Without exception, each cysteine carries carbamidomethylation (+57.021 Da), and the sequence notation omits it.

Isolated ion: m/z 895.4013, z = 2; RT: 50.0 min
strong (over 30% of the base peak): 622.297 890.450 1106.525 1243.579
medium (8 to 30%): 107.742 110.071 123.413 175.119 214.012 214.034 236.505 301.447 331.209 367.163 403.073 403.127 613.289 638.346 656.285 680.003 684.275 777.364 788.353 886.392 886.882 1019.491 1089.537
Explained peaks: 1106.525 y10; 1243.579 y11; 622.297 y11++; 890.450 y8; 788.353 y14++; 777.364 y7; 1019.491 y9; 684.275 b6; 656.285 a6; 613.289 y11-H2O++; 331.209 y3; 886.392 p-H2O++; 110.071 Imm-H; 886.882 p-NH3++; 175.119 y1
Proposed peptides: {"VDCTAHSELCSAQGVR": "very strong, 99%"}
Modifications: only the fixed ones
Precursor mass error: -0.2 ppm
Explained intensity: 71%
Bonds covered: 8 of 15
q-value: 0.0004
Order taken from the database: V1-D2, C3-A5, C10-Q13, G14-V15

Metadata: In terms of species, the sample is from Sus scrofa domesticus. The sample was digested using trypsin. How were the spectra acquired? On Q Exactive HF, using HCD.